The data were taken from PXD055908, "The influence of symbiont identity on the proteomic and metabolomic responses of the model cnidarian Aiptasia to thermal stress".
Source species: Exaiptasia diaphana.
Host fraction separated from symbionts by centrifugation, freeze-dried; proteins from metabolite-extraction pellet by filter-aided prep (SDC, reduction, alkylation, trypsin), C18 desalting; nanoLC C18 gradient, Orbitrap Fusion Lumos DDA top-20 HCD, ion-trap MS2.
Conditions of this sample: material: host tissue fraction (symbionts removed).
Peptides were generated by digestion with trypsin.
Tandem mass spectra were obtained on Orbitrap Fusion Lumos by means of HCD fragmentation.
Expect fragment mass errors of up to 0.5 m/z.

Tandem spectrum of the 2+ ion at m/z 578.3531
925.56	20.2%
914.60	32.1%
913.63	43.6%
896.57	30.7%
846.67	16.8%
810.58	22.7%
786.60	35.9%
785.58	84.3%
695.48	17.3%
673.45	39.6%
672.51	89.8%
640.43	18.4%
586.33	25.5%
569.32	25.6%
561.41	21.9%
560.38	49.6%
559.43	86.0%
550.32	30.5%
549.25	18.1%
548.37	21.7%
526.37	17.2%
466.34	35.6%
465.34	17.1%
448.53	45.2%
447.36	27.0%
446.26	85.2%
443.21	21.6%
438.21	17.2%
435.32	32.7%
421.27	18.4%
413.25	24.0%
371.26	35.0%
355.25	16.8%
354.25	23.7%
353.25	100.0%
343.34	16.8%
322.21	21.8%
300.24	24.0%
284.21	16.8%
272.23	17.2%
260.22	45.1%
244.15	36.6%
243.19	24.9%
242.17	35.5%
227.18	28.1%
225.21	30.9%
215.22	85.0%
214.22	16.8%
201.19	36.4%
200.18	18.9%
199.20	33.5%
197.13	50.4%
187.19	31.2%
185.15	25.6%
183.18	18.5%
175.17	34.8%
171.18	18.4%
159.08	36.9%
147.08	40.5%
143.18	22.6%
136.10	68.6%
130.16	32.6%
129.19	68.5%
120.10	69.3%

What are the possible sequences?
ELQLLIGELK (prob. 99%)

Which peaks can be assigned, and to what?
y1-H2O at 129.19; y1 at 147.08; a2 at 215.22; b2-H2O at 225.21; y2 at 260.22; a3 at 343.34; b3-H2O at 353.25; b3 at 371.26; y4 at 446.26; y4 13C at 447.36; b4-H2O at 466.34; y5 at 559.43; precursor-H2O++ at 569.32; y6 at 672.51; y6 13C at 673.45; y7 at 785.58; y7 13C at 786.60; b8 at 896.57; y8 at 913.63; y8 13C at 914.60

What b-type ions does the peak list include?
b3 and b8.